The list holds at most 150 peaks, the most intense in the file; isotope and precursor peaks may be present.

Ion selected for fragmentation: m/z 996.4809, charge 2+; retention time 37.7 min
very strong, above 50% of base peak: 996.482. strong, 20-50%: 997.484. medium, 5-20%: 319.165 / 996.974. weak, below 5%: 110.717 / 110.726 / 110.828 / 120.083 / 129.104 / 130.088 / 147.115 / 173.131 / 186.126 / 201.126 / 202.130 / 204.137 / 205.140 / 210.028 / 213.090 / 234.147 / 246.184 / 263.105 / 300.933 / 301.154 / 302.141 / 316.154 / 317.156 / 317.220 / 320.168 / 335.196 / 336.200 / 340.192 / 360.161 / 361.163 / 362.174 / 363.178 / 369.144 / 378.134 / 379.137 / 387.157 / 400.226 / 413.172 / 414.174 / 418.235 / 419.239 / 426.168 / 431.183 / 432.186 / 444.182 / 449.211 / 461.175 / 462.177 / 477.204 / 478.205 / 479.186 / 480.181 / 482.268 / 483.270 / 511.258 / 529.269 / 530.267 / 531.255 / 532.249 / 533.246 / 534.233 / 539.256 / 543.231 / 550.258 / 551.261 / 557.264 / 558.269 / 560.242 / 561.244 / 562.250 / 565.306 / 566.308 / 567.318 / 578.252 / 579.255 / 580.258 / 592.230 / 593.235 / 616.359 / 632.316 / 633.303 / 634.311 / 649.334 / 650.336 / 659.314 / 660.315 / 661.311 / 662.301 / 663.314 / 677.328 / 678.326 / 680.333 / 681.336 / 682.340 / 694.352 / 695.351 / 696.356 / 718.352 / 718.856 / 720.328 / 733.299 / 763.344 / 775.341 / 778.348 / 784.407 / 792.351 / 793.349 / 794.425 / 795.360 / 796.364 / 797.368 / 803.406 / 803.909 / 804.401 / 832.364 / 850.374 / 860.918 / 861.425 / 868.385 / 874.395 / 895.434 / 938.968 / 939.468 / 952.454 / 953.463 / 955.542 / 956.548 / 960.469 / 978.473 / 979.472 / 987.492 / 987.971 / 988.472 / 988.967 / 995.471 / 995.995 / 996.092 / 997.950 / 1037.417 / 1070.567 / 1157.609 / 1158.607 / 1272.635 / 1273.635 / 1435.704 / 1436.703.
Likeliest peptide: N(deam)GVDGIYDSDPNKNANAVK
Confidence: 0.90
Modifications: deamidation on N1
Precursor mass error: +12.1 ppm
Explained intensity: 44%
Cleavages seen: 12 of 18
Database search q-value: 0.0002
Explained peaks:
- precursor^2, 996.482
- y9, 955.542
- y15^2, 803.406
- a6, 529.269
- b6, 557.264
- y15^2 M+1, 803.909
- precursor-17^2, 987.971
- y9 M+1, 956.548
- y1, 147.115
- precursor-17^2 M+1, 988.472
- y13, 1435.704
- y1-18, 129.104
- y13 M+1, 1436.703
- y18^2 M+1, 939.468
- y12, 1272.635
- b5, 444.182
- y18^2, 938.968
- y11, 1157.609
- y16^2 M+1, 861.425
- y16^2, 860.918
- b4, 387.157
- precursor-17^2 M+2, 988.967
- y13^2, 718.352
- b4-18, 369.144
- y12 M+1, 1273.635
- y2, 246.184
- b10, 1037.417
- b6 M+1, 558.269
- y1-17, 130.088
- b6-18, 539.256
- y11 M+1, 1158.607
- y3, 317.220
- y13^2 M+1, 718.856
- b7, 720.328
- b5-18, 426.168
- y10, 1070.567

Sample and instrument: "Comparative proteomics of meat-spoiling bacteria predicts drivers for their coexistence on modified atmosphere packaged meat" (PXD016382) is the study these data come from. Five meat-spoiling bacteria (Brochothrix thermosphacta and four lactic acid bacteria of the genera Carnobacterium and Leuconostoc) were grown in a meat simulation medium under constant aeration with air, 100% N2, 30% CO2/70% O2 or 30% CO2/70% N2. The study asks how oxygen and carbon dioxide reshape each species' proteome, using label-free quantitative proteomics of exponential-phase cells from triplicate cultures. Sample details: material: bacterial cells; medium: meat simulation medium; time: exponential growth phase. The digesting enzyme was trypsin. Fragmentation was carried out by HCD, with Q Exactive HF-X as the instrument.